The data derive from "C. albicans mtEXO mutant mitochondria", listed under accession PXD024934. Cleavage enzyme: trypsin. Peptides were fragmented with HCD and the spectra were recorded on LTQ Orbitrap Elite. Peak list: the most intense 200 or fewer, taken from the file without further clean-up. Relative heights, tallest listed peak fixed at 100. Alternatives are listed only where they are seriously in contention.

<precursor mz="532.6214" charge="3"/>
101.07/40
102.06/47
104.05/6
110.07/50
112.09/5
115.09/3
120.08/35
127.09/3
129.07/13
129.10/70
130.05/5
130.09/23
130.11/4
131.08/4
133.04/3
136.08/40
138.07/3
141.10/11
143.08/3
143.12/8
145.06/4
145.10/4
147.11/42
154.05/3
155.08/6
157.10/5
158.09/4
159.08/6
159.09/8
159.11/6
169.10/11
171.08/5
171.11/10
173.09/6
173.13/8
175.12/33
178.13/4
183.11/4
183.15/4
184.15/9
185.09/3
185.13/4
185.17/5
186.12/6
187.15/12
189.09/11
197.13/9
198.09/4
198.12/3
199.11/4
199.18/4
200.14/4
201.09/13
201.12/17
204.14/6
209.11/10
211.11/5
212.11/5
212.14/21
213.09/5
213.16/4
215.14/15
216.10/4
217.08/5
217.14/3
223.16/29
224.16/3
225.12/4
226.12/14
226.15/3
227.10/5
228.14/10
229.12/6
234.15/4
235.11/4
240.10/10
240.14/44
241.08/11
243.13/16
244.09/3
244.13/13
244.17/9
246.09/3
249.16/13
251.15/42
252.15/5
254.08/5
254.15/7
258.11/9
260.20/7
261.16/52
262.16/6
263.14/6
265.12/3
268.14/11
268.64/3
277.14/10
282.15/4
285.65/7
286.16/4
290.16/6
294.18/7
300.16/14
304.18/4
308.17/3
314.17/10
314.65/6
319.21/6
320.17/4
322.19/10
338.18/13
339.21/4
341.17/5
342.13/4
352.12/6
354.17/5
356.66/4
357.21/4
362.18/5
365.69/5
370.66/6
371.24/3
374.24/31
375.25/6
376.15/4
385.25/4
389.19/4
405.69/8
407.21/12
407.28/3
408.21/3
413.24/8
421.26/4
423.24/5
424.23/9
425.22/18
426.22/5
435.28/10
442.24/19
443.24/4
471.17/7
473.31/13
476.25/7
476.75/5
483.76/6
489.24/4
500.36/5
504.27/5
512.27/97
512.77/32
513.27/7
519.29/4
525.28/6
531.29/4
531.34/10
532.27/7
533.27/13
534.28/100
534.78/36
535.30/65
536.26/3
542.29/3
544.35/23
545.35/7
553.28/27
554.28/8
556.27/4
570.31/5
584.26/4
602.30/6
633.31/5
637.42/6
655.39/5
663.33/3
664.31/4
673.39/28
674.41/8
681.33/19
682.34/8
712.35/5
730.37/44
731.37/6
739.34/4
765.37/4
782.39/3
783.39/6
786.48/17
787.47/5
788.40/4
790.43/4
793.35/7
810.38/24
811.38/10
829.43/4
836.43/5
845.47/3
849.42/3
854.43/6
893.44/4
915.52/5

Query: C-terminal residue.
The residue is lysine (K).

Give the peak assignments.
147.11 y1
261.16 y2
131.08 y2(2+)
374.24 y3
473.31 y4
544.35 y5
673.39 y6
786.48 y7
915.52 y8
251.15 b2
338.18 b3
425.22 b4
553.28 b5
277.14 b5(2+)
681.33 b6
341.17 b6(2+)
810.38 b7
405.69 b7(2+)
129.10 y1-H2O
130.09 y1-NH3
244.13 y2-NH3
357.21 y3-NH3
655.39 y6-H2O
320.17 b3-H2O
407.21 b4-H2O
268.14 b5-H2O(2+)
663.33 b6-H2O
664.31 b6-NH3
793.35 b7-NH3
223.16 a2
525.28 a5
282.15 internal-EAV-H2O
300.16 internal-EAV
314.17 internal-LEA
413.24 internal-LEAV
101.07 immonium Q
102.06 immonium E
110.07 immonium H
130.11 y1-H2O 13C
224.16 a2 13C
252.15 b2 13C
262.16 y2 13C
268.64 b5-H2O(2+) 13C
375.25 y3 13C
408.21 b4-H2O 13C
426.22 b4 13C
545.35 y5 13C
554.28 b5 13C
682.34 b6 13C
811.38 b7 13C

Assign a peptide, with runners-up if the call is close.
HISSQQELEAVINK
How sure: 99%